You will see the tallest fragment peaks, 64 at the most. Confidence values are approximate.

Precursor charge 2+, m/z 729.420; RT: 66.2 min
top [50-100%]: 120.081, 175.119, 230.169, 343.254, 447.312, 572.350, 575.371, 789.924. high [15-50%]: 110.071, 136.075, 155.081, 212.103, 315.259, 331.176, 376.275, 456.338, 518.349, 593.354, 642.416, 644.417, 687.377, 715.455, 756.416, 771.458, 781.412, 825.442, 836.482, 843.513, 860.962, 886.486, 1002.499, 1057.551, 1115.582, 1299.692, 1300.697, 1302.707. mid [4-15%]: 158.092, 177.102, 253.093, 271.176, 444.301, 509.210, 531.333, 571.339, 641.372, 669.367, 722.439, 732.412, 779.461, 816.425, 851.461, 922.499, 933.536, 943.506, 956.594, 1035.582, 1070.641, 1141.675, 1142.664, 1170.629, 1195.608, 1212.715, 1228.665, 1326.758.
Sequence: [+229.1629]-LLWEN[+0.9840]GNLLR
Estimated confidence: 0.99
Modified residues: a TMT 6/10/11-plex tag on the N-terminus and deamidation on N5 | Chemical formula: C64[13C]4H109N16[15N]O18 | Calculated mass: 1456.8241 Da | Share of listed intensity explained: 36% | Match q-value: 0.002 | Species: Mus musculus | Order not fixed by the main ion series: none
Fragment ions: y1-NH3 at 158.092 | y1 at 175.119 | whole tag at 230.169 | y2-NH3 at 271.176 | a1 at 315.259 | b1 at 343.254 | b2 at 456.338 | y5 at 572.350 | b3 at 642.416 | y6 at 687.377 | b4 at 771.458 | y7 at 816.425 | b5 at 886.486 | b6 at 943.506 | y8 at 1002.499 | b7 at 1057.551 | y9 at 1115.582 | b8 at 1170.629

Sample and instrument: Source species: Mus musculus. Experimental condition: strain: C57BL/6N; sex: male and female mixed in TMT set. Enzymatic digestion was performed using trypsin. Instrument: Orbitrap Exploris 240 (fragmentation by HCD).